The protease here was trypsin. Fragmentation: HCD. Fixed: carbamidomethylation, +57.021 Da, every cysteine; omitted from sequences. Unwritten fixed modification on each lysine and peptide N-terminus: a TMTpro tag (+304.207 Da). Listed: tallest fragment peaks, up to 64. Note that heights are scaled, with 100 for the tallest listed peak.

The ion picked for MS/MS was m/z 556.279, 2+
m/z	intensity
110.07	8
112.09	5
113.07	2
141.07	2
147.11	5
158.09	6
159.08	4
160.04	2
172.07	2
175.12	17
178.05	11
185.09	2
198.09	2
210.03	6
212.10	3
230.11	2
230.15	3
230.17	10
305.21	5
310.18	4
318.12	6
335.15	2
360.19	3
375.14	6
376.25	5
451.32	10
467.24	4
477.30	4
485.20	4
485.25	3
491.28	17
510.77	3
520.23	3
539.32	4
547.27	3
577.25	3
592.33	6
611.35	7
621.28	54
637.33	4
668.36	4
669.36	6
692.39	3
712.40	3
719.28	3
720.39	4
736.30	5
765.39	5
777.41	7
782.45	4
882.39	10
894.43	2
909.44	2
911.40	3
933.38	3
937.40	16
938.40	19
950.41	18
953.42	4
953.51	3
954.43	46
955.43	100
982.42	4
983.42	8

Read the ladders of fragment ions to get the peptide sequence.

The precursor is at m/z 556.279, its charge is 2+, and its neutral mass is 1110.543 Da.

The y ions, taken from the C-terminus, build up from water plus a proton (19.018):
y1 175.12: +156.10 = R
y2 335.15: +160.03 = C(+57.02)
y4 520.23: +185.08 = a gap that fits A + N, or G + Q (order open)
y5 621.28: +101.05 = T
y6 736.30: +115.02 = D
From the final y ion to the whole peptide (MH+): 375.25 = A with the terminal +304.21

b ions, from the N-terminus, starting at a proton (1.007):
b1 376.25: +375.24 = A with the terminal +304.21
b2 491.28: +115.03 = D
b3 592.33: +101.05 = T
b4 720.39: +128.06 = Q
b5 777.41: +57.02 = G
Delta (MH+ - H2O - last b): 316.13 = a gap that fits C(+57.02) + R (order open)

The spectrum is assigned to ADTQGCR, calculated mass 1110.541 Da.

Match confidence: 99%
Annotated peaks:
621.28: y5
491.28: b2
175.12: y1
777.41: b5
375.14: y3-NH3
158.09: y1-NH3
592.33: b3
318.12: y2-NH3
736.30: y6
112.09: immonium R-NH3
305.21: intact tag
376.25: b1
720.39: b4
719.28: y6-NH3
692.39: a4
547.27: parent-H2O^2+
520.23: y4
335.15: y2